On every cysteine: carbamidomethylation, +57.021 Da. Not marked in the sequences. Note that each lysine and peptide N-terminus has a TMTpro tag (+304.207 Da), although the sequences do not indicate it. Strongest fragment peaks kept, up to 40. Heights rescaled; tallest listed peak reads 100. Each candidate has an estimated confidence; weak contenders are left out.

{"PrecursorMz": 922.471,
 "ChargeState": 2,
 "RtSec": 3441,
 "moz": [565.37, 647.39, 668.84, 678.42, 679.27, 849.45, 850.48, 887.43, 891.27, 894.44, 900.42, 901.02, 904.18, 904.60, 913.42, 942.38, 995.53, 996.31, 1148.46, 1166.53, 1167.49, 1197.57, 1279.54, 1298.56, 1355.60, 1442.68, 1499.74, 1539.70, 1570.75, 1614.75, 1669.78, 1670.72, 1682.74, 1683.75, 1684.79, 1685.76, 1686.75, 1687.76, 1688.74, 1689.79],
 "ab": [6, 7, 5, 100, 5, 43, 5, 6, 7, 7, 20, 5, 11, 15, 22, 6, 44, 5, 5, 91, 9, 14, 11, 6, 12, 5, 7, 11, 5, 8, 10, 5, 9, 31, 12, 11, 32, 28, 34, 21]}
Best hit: PSGTSDTTDLGYAVR (prob. 0.99)
PTMs: only the fixed ones; Elemental formula: C72[13C]7H127N19[15N]2O29; Explained intensity: 60%; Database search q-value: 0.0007; Species: Streptomyces formicae; Neutral mass: 1842.927 Da; Order taken from the database: S5-D6, T8-D9, G11-Y12
Peak identities: 565.37 (y5) | 647.39 (b4) | 678.42 (y6) | 679.27 (y6 13C) | 849.45 (b6) | 850.48 (b6 13C) | 894.44 (y8) | 913.42 (precursor-H2O^2) | 995.53 (y9) | 1148.46 (b9-H2O) | 1166.53 (b9) | 1167.49 (b9 13C) | 1197.57 (y11) | 1279.54 (b10) | 1298.56 (y12) | 1355.60 (y13) | 1442.68 (y14) | 1499.74 (b12) | 1570.75 (b13) | 1669.78 (b14) | 1670.72 (b14 13C)

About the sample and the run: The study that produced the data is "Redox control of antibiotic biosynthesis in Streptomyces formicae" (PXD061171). Species of origin: Streptomyces formicae. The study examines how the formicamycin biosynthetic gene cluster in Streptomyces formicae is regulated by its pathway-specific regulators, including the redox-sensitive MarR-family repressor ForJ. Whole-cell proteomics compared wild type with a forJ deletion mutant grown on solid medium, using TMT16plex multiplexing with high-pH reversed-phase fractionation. The sample: material: whole-cell biomass; medium: SFM agar; time: 5 days growth. The proteins underwent trypsin digestion. Instrument used: Orbitrap Eclipse. Fragmentation used: CID. The fragment scans are low resolution (about ±0.5 m/z).